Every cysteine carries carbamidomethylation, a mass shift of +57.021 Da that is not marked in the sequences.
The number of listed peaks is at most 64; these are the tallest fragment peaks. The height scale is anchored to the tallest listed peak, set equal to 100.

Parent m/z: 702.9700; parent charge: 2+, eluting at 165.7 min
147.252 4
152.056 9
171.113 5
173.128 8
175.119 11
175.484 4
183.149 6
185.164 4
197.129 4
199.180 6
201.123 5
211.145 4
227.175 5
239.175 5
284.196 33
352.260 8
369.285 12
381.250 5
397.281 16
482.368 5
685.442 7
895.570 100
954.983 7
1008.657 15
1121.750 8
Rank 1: LGILLPIAVVGALR
Confidence in the match: very likely, 90%
Formula: C67H121N17O15 | Mass error: +1.9 ppm | Bonds covered: 6 of 13 | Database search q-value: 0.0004 | Protein match: Amidase, hydantoinase/carbamoylase (Family) (Rmet_1945, Q1LM02) | Location: 99-112 | Taxon: Cupriavidus metallidurans | Neutral mass: 1403.925 Da | Stretches of unproven order: L1-G2, P6-I7, A8-L13
Peak labels: 895.570 [y9+] | 284.196 [b3+] | 397.281 [b4+] | 1008.657 [y10+] | 369.285 [a4+] | 175.119 [y1+] | 1121.750 [y11+] | 685.442 [y7+] | 199.180 [IL-CO internal] | 183.149 [LP-CO internal] | 171.113 [b2+] | 227.175 [IL internal] | 381.250 [PIAV internal] | 211.145 [LP internal]

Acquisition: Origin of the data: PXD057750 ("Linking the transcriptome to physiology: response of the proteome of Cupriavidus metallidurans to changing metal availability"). The biological material was derived from Cupriavidus metallidurans CH34. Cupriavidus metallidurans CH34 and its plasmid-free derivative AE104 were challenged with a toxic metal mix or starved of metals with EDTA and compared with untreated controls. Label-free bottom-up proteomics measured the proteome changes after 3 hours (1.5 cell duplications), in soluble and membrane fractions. Recorded for this sample: medium: Tris-buffered mineral salt medium with sodium gluconate. Protease: trypsin. Precursors were fragmented using HCD; instrument: Orbitrap Exploris 480.